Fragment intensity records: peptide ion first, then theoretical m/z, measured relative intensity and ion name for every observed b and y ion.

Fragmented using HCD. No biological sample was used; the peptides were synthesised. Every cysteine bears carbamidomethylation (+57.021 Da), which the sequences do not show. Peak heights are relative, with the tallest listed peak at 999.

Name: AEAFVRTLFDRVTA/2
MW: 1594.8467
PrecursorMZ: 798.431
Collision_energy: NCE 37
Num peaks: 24
191.103 209 y2
201.087 787 b2
272.124 689 b3
419.193 178 b4
446.272 692 y4
518.261 24 b5
539.804 44 y9^2+
561.299 75 y5
589.338 66 y10^2+
653.849 466 b11^2+
662.872 244 y11^2+
674.362 119 b6
698.391 713 y12^2+
703.383 34 b12^2+
708.367 189 y6
753.907 116 b13^2+
762.912 999 y13^2+
775.410 73 b7
821.452 170 y7
888.494 121 b8
922.499 393 y8
1035.562 107 b9
1078.600 65 y9
1150.589 548 b10

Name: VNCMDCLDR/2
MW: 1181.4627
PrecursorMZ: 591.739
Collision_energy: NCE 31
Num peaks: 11
175.119 349 y1
214.119 337 b2
290.146 144 y2
374.149 173 b3
403.230 65 y3
485.183 56 y7^2+
563.261 430 y4
678.288 904 y5
809.328 732 y6
969.359 999 y7
1083.402 251 y8

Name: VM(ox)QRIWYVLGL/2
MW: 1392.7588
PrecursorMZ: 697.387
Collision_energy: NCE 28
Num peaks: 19
132.102 159 y1
189.123 450 y2
247.111 46 b2
302.207 431 y3
401.276 55 y4
415.721 167 b6^2+
497.252 939 b7^2+
531.271 88 b4
546.787 407 b8^2+
564.339 27 y5
603.329 69 b9^2+
631.839 56 b10^2+
644.355 142 b5
830.434 299 b6
993.497 720 b7
1092.566 999 b8
1147.662 76 y9
1205.650 180 b9
1262.671 75 b10

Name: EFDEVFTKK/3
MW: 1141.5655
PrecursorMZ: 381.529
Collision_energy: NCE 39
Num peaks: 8
147.113 999 y1
262.166 178 y4^2+
275.208 881 y2
376.255 864 y3
392.145 42 b3
523.324 806 y4
622.392 312 y5
751.435 44 y6

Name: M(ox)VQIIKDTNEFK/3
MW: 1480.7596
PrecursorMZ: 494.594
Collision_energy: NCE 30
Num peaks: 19
147.113 219 y1
247.111 74 b2
294.181 210 y2
375.170 89 b3
377.174 21 y6^2+
422.733 28 b7^2+
423.224 52 y3
441.222 147 y7^2+
473.257 999 b8^2+
488.254 71 b4
497.764 108 y8^2+
537.267 59 y4
554.306 135 y9^2+
618.335 226 y10^2+
638.314 123 y5
667.869 116 y11^2+
753.341 229 y6
881.436 152 y7
994.520 62 y8

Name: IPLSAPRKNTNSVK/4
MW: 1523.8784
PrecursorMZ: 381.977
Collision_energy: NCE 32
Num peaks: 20
147.113 263 y1
211.144 166 b2
246.181 73 y2
333.213 79 y3
348.537 14 y9^3+
401.226 43 y11^3+
427.242 12 b12^3+
438.921 30 y12^3+
447.256 42 y4
471.272 79 y13^3+
522.301 270 y9^2+
548.304 29 y5
557.820 184 y10^2+
601.336 999 y11^2+
640.359 32 b12^2+
657.878 479 y12^2+
662.347 19 y6
790.442 15 y7
1043.596 46 y9
1201.665 14 y11

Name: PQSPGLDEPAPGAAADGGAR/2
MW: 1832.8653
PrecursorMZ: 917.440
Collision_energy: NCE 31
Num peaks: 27
175.119 155 y1
226.119 733 b2
313.151 750 b3
360.199 654 y4
410.203 28 b4
421.709 74 y10^2+
457.228 26 y11^2+
467.225 72 b5
475.226 81 y5
546.263 91 y6
580.309 83 b6
617.300 90 y7
688.337 46 y8
695.336 140 b7
745.359 87 y9
761.368 390 y17^2+
804.884 167 y18^2+
824.378 95 b8
842.411 638 y10
913.449 98 y11
992.468 59 b10
1010.501 999 y12
1139.544 304 y13
1254.571 250 y14
1367.655 64 y15
1521.729 356 y17
1608.761 155 y18

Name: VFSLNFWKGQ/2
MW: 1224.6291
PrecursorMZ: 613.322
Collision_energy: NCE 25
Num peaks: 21
147.076 97 y1
204.098 155 y2
247.144 631 b2
332.193 361 y3
334.176 348 b3
390.195 27 y6^2+
446.737 26 y7^2+
447.260 31 b4
490.253 51 y8^2+
518.272 501 y4
561.303 75 b5
563.788 92 y9^2+
665.341 411 y5
708.372 55 b6
779.383 640 y6
892.468 235 y7
894.451 30 b7
979.500 999 y8
1022.546 17 b8
1079.567 42 b9
1126.568 103 y9

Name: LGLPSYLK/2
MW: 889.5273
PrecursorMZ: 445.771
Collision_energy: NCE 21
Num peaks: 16
147.113 22 y1
171.113 131 b2
260.197 10 y2
284.197 185 b3
304.176 82 y5^2+
360.718 158 y6^2+
381.250 3 b4
389.229 1 y7^2+
423.260 9 y3
468.282 1 b5
510.292 24 y4
607.345 999 y5
631.345 10 b6
720.429 102 y6
744.429 6 b7
777.451 289 y7

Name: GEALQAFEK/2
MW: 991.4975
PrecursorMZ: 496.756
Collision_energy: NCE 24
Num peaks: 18
147.113 75 y1
187.071 615 b2
258.108 415 b3
276.155 52 y2
311.663 15 y5^2+
368.205 46 y6^2+
371.193 95 b4
403.724 147 y7^2+
423.224 102 y3
468.245 8 y8^2+
494.261 276 y4
499.251 27 b5
570.288 24 b6
622.320 573 y5
717.357 17 b7
735.404 451 y6
806.441 999 y7
846.399 29 b8

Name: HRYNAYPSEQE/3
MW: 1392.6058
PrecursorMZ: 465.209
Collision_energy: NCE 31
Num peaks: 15
148.060 409 y1
276.119 47 y2
286.140 88 b4^2+
294.167 44 b2
321.659 320 b5^2+
403.191 575 b6^2+
451.717 165 b7^2+
457.231 8 b3
495.233 153 b8^2+
559.754 60 b9^2+
571.274 49 b4
642.311 418 b5
805.374 999 b6
989.459 38 b8
1118.501 50 b9

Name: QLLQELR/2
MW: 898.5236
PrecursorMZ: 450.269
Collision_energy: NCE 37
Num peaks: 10
175.119 464 y1
242.150 200 b2
273.156 11 y4^2+
288.203 702 y2
355.234 44 b3
386.240 4 y6^2+
417.246 357 y3
545.304 700 y4
658.388 999 y5
771.472 134 y6

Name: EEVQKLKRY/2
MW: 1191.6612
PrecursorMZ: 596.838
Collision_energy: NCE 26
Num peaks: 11
259.092 458 b2
338.182 242 y2
418.261 198 y6^2+
466.277 242 y3
467.795 999 y7^2+
506.301 859 b8^2+
532.317 590 y8^2+
579.361 531 y4
707.456 549 y5
835.515 430 y6
934.583 233 y7